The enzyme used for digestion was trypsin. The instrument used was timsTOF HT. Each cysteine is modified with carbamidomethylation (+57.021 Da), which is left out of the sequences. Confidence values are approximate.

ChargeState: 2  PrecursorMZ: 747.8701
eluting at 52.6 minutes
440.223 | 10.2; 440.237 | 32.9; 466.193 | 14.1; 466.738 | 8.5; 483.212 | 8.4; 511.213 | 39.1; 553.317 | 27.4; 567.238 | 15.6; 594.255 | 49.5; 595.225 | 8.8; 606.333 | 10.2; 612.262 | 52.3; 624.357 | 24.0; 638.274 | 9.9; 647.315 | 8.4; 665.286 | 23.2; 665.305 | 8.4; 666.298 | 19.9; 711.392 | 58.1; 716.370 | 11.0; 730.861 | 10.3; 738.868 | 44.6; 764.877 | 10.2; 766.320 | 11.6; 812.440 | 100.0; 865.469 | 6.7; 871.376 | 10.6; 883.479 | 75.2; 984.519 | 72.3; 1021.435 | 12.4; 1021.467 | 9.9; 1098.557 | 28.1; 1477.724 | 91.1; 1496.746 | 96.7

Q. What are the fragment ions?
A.
440.237 → y4
553.317 → y5 +L
624.357 → y6 +A
711.392 → y7 +S
812.440 → y8 +T
883.479 → y9 +A
984.519 → y10 +T
1098.557 → y11 +N
606.333 → y12^2 +L
511.213 → b5
612.262 → b6 +T
871.376 → b9 +ATS
865.469 → y9-H2O
594.255 → b6-H2O
595.225 → b6-NH3
665.286 → b7-H2O
738.868 → precursor-H2O^2

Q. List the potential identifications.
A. (pyro)-QGDLNTATSALGHAR
Posterior probability: 99%

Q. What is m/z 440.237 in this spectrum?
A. The ion at m/z 440.237 is y4, corresponding to the last 4 residues (GHAR), charge 1+.

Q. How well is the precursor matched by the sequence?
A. The calculated m/z comes out at 747.8684, for an error of +2.3 ppm.

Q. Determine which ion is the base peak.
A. The ion y8 gives the peak at m/z 812.440; it corresponds to the last 8 residues (TSALGHAR), charge 1+.

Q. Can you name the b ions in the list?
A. b5, b6 and b9.